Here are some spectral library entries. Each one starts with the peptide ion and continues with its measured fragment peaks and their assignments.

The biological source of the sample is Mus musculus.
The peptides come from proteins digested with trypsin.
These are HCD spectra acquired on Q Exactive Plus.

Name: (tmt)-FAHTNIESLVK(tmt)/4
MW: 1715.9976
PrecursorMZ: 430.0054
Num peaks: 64
102.055 30 imm(E)
110.071 125 imm(H)
114.091 28
133.085 26
136.075 168
140.143 63
158.964 52
175.118 121
181.133 229
200.139 53
209.128 55
216.097 40
230.169 327 tag ion
233.641 29
235.143 337
242.647 305
248.180 84
259.139 65
263.138 210
273.211 187
276.166 228
279.173 59
293.170 126 b3²⁺
300.211 80
317.201 26
320.691 65
321.681 26
326.212 55
329.696 27
334.688 142 b4-H2O²⁺
343.253 39
343.694 112 b4²⁺
345.196 999
358.209 27
369.200 36
375.234 187
376.275 867 y1
377.237 40 b1
377.712 75
378.702 121
386.718 66
391.710 240 b5-H2O²⁺
400.715 446 b5²⁺
421.782 41
434.254 38
434.750 55
443.259 121
448.276 113 b2
457.256 125 b6²⁺
466.748 30
475.343 314 y2
484.286 551
505.316 53
512.773 27 b7-H2O²⁺
521.778 82 b7²⁺
548.278 37
556.289 102 b8-H2O²⁺
557.339 24 a3
565.292 36 b8²⁺
585.333 79 b3
597.369 56
634.388 33
686.381 28 b4
800.424 31 b5
Certainty: 99%

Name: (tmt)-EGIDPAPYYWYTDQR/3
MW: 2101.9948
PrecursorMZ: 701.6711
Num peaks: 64
102.055 47 imm(E)
110.071 175
116.071 48
120.081 83
132.081 34
136.075 421 imm(Y)
141.102 38 internal PA-CO
158.092 54 y1-NH3
159.091 221 imm(W)
169.097 32 internal PA
175.119 200 y1
185.092 43 internal DP-CO
191.081 58
213.086 41 internal DP
215.139 84
227.138 102
230.170 322 tag ion
233.128 502 internal PY-CO
243.133 69
244.092 32 internal DQ
248.180 42
255.133 48
261.123 304 internal PY
268.140 36
269.124 36
285.166 43 y2-H2O
286.151 106 y2-NH3
299.138 34
303.177 723 y2
322.154 79 internal YW-CO
331.217 42 a1
350.149 75 internal YW
359.212 97 b1
371.202 61
376.275 174
385.255 47
416.233 173 b2
424.185 80 internal PYY
490.318 101
501.322 113 a3
519.251 62 y4
529.317 173 b3
551.274 83
558.771 116
573.355 35
610.298 39
615.312 50
641.348 81
644.344 999 b4
650.398 42
682.314 155 y5
688.381 37
690.434 34
741.396 94 b5
754.432 144
784.438 126 a6
812.432 329 b6
853.499 76
868.392 156 y6
924.536 35
1031.454 118 y7
1194.519 45 y8
1195.522 50 y8+i
1291.570 71 y9
Certainty: 99%

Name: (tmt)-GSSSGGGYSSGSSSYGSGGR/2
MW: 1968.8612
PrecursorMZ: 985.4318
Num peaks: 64
107.967 180
115.087 125
132.987 144
136.075 423 imm(Y)
158.092 239 y1-NH3
158.963 302
164.920 114
175.118 460 y1
186.152 108
188.159 161
203.052 120
215.113 110 y2-NH3
230.169 999 tag ion
259.196 152 a1
272.134 230 y3-NH3
287.190 459 b1
289.161 132 y3
327.140 132
345.151 316
346.227 294 a2
347.167 141
359.132 97
359.166 111 y4-NH3
374.222 462 b2
376.194 130 y4
416.188 218 y5-NH3
433.214 339 y5
433.258 270 a3
461.253 335 b3
520.290 216 a4
548.285 295 b4
581.237 104
596.276 205 y6
605.308 219 b5
662.326 274 b6
683.308 102 y7
719.349 465 b7
770.339 169 y8
854.418 298 a8
857.373 116 y9
882.411 383 b8
914.396 177 y10
941.449 118 a9
961.418 211
967.422 133
969.443 295 b9
970.430 411
976.426 716 precursor-H2O²⁺
1001.423 143 y11
1056.478 190 b10
1088.453 252 y12
1113.493 126 b11
1200.526 115 b12
1287.556 105 b13
1308.540 112 y14
1365.557 98 y15
1422.579 166 y16
1509.613 121 y17
1537.652 133 b15
1740.692 176
1794.710 124
1795.715 149
1811.729 126
1812.738 628
Certainty: 99%

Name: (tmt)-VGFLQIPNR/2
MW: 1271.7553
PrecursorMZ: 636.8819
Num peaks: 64
101.071 53 imm(Q)
108.044 149
109.076 457
110.071 144
112.087 60 imm(R-NH3)
115.086 52
120.081 598 imm(F)
133.043 57
136.075 302
158.092 123 y1-NH3
159.091 61
173.149 53
175.118 498 y1
175.156 49
176.159 55
186.152 48
188.159 77
192.028 47
201.101 261
212.102 108
230.169 999 tag ion
248.084 85
248.180 405
255.076 106
259.139 65
272.134 71 y2-NH3
298.081 67
301.243 112 a1
322.033 57
329.237 137 b1
343.254 75
345.207 183
349.242 230
350.981 69
358.228 92
369.187 206 y3-NH3
376.275 131
377.237 58
386.214 106 y3
386.258 77 b2
421.721 48
428.085 64
429.090 68
433.322 63
443.318 51
471.311 114
527.374 117
533.326 138 b3
580.281 141
583.331 362
604.834 547
631.341 101
640.457 96
646.412 106 b4
660.387 53
774.468 301 b5
841.389 87
887.547 58 b6
944.529 97 y8
1009.529 47
1051.537 77
1114.632 76
1115.632 155
1118.642 127
Certainty: 99%